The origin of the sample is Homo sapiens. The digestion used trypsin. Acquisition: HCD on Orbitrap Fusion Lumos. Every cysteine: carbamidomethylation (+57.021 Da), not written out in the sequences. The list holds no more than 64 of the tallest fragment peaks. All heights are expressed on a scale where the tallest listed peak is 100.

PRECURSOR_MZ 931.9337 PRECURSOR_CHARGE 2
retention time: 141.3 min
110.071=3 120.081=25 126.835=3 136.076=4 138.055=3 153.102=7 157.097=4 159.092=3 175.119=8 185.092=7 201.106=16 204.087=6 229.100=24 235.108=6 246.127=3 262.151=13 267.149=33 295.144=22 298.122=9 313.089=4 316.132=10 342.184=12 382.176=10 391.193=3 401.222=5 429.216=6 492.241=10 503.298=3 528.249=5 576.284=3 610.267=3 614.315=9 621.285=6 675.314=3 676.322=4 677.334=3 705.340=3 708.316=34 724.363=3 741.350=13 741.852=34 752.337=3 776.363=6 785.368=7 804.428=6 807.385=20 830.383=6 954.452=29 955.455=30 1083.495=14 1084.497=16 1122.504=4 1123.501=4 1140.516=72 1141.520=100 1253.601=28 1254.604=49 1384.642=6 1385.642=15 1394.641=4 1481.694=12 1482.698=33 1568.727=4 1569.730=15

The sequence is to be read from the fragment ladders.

The precursor at m/z 931.9337, charge 2+, has a neutral mass of 1861.853 Da.

y ladder from the C-terminus, baseline water + proton = 19.018:
y1 175.119: +156.101 = R
y2 262.151: +87.032 = S
y3 391.193: +129.042 = E
y4 492.241: +101.048 = T
y5 621.285: +129.044 = E
y6 708.316: +87.031 = S
y7 807.385: +99.069 = V
y8 954.452: +147.067 = F
y9 1083.495: +129.043 = E
y10 1140.516: +57.021 = G
y11 1253.601: +113.085 = L/I
y12 1384.642: +131.041 = M
y13 1481.694: +97.052 = P
y14 1568.727: +87.033 = S
From the last y ion up to MH+: 294.13 = a gap consistent with F + F

From a start of one proton (1.007), the b ions read from the N-terminal end:
b2 295.144: +294.137 = a gap consistent with F + F
b3 382.176: +87.032 = S
b5 610.267: +228.091 = a gap that could be M + P, or N + N

These singly charged ions give only part of the sequence: [294.137 Da]SPMLGEFVSETESR. Each L may be isoleucine.

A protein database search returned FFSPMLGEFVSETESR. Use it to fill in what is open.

Gap 294.137 -> FF (294.137)
Whole peptide: calculated 1861.856 Da, measured 1861.853.

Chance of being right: 99%
Annotated peaks:
ion	m/z
F immonium	120.081
int. SP-CO	157.097
y1	175.119
int. SP	185.092
int. PM-CO	201.106
int. PM	229.100
int. FS	235.108
y2	262.151
a2	267.149
b2	295.144
int. SPM-H2O	298.122
int. SPM	316.132
int. PML	342.184
b3	382.176
y3	391.193
int. SPML	429.216
y4	492.241
int. PMLGE	528.249
b5	610.267
y5	621.285
int. PMLGEF	675.314
b6-H2O	705.340
y6	708.316
y13++	741.350
y7	807.385
y8	954.452
y8 13C	955.455
y9	1083.495
y9 13C	1084.497
y10-H2O	1122.504
y10-H2O 13C	1123.501
y10	1140.516
y10 13C	1141.520
y11	1253.601
y12	1384.642
y13	1481.694
y14	1568.727